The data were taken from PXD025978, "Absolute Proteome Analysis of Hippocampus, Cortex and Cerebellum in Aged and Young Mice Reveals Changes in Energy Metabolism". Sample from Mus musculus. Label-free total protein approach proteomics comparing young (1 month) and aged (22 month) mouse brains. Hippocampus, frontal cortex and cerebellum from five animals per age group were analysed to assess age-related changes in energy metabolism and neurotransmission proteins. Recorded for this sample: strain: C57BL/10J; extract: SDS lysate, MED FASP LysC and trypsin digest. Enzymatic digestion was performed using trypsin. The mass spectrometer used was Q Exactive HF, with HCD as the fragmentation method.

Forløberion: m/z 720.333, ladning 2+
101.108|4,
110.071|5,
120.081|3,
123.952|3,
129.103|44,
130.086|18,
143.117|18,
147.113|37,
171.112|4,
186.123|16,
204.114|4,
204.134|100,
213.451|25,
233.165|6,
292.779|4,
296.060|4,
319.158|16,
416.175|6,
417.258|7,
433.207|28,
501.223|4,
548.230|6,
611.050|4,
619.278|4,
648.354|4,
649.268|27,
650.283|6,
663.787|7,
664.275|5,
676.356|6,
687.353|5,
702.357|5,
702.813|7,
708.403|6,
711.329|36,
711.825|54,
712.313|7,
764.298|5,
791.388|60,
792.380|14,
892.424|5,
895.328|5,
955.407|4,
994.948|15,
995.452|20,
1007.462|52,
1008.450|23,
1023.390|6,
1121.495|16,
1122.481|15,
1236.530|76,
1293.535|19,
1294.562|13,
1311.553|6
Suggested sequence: IFRQMDTN[+0.9840]NDGK
Chance of being right: 98%
Modified residues: deamidation on N8
Chemical formula: C59H94N18O22S
Matched intensity: 74%
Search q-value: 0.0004
Precursor neutral mass: 1438.651 Da
What each peak is: y1 (147.113), y2 (204.134), y3 (319.158), y4 (433.207), y5 (548.230), y6 (649.268), y7 (764.298), y8 (895.328), y9 (1023.390), y11++ (663.787), b3 (417.258), b5 (676.356), b6 (791.388), b7 (892.424), b8 (1007.462), b9 (1121.495), b10 (1236.530), b11 (1293.535), y1-H2O (129.103), y1-NH3 (130.086), y2-H2O (186.123), y4-NH3 (416.175), a2 (233.165), precursor-H2O++ (711.329), precursor-NH3++ (711.825), immonium K (101.108), immonium F (120.081)